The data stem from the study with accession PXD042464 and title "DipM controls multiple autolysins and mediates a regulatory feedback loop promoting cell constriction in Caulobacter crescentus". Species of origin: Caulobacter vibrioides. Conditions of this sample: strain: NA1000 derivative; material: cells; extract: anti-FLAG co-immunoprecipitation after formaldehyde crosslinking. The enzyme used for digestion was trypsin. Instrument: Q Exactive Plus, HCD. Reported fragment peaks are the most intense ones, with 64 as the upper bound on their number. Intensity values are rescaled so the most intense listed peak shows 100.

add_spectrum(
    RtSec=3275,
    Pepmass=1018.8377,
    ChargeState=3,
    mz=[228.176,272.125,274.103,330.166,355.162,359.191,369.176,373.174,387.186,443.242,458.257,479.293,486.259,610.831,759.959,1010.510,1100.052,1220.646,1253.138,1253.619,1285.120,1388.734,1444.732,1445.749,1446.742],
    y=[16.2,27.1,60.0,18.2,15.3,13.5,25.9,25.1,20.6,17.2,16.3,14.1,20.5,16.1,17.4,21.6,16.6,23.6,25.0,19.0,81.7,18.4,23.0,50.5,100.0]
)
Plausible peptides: {"VGDTLPAATFM(ox)TSTAEGPAPISTDDIFKGK": 0.90}
Modifications: oxidation on M11 | Monoisotopic mass: 3053.4903 Da | Error: +0.3 ppm | Bonds covered: 8 of 29 | Neutral mass: 3053.491 Da | Order taken from the database: V1-D3, P6-E16, P18-A19, P20-I21, S22-I26, F27-K30
Matched peaks: 479.29 y4; 1010.51 y9; 1220.65 y11; 610.83 y11++; 1388.73 y13; 1445.75 y14; 1285.12 y25++; 272.13 b3; 373.17 b4; 486.26 b5; 355.16 b4-H2O; 458.26 a5; 274.10 internal-GDT; 330.17 internal-DTL; 387.19 internal-GDTL